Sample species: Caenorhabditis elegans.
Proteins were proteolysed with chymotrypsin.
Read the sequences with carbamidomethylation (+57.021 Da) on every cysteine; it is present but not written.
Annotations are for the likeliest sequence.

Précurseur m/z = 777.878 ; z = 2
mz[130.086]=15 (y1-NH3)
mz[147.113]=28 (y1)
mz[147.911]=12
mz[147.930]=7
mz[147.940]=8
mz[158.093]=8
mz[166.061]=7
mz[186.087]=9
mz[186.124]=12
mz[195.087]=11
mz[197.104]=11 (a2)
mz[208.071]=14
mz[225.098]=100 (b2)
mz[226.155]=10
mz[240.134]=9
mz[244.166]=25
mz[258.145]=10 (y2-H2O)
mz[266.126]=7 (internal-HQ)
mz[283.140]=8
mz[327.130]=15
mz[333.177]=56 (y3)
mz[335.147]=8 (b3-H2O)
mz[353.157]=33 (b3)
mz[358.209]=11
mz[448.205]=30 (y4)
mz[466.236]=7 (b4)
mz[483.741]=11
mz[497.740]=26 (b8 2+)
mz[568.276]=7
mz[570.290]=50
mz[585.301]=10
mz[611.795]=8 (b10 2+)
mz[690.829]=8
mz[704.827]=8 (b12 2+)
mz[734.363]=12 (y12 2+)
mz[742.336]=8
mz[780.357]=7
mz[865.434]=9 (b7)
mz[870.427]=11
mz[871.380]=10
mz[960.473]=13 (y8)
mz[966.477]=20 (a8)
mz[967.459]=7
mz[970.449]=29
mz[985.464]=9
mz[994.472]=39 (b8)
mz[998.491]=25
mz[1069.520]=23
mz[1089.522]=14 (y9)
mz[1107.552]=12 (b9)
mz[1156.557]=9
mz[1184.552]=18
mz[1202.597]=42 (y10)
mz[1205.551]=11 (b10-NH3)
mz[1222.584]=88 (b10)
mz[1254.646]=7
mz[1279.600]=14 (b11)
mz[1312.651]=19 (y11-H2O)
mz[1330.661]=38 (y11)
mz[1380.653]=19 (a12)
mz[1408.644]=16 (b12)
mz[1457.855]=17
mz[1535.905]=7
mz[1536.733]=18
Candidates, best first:
1) SHQLERNEIDGEK 0.99
Backbone bonds with an ion: 11 of 12; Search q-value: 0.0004; From protein: Peptidase M24 domain-containing protein (CELE_W08E12.7, Q9N5B3); Organism: Caenorhabditis elegans; Precursor neutral mass: 1553.741 Da; Specificity: one end was not made by the enzyme